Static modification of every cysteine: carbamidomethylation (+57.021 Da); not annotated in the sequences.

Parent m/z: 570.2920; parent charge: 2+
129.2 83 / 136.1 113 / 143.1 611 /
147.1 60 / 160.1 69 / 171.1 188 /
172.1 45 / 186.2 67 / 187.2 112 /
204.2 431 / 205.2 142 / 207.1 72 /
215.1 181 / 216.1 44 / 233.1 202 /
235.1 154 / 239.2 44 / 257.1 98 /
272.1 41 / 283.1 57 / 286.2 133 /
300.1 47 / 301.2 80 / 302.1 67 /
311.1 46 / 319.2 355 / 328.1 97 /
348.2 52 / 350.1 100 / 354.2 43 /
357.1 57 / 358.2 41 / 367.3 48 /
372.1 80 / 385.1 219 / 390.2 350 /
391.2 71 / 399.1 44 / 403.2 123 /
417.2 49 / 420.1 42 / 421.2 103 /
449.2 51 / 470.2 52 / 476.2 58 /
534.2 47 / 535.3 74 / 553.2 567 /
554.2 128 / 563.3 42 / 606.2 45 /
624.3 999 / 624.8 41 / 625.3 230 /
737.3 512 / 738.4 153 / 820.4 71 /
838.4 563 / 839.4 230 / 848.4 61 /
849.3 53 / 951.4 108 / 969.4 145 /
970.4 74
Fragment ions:
  136.1 imm(Y)
  143.1 a2+
  147.1 y1+
  171.1 b2+
  186.2 y2-H2O+
  187.2 y2-NH3+
  204.2 y2+
  301.2 y3-H2O+
  319.2 y3+
  372.1 y4-H2O+
  385.1 b4-H2O+
  390.2 y4+
  391.2 y4+ isotope
  403.2 b4+
  535.3 y5-H2O+
  553.2 y5+
  554.2 y5+ isotope
  606.2 y6-H2O+
  624.3 y6+
  737.3 y7+
  738.4 y7+ isotope
  820.4 y8-H2O+
  838.4 y8+
  839.4 y8+ isotope
  951.4 y9-H2O+
  969.4 y9+
  970.4 y9+ isotope
Possible sequences:
  GLMTIAYADGK - 0.99
Mods: none | Formula: C50H82N12O16S | Precursor mass error: +0.2 ppm | Explained intensity: 70% | Backbone bonds with an ion: 9 of 10 | Taxon: Trichodesmium erythraeum | Neutral mass: 1138.569 Da

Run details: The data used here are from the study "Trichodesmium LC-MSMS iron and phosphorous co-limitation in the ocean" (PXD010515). Sample: Trichodesmium erythraeum IMS101. Sample details: strain: IMS101. Digested with trypsin. The mass spectrometer used for acquisition was Orbitrap Fusion. Fragment masses are of low resolution, good to about 0.5 m/z.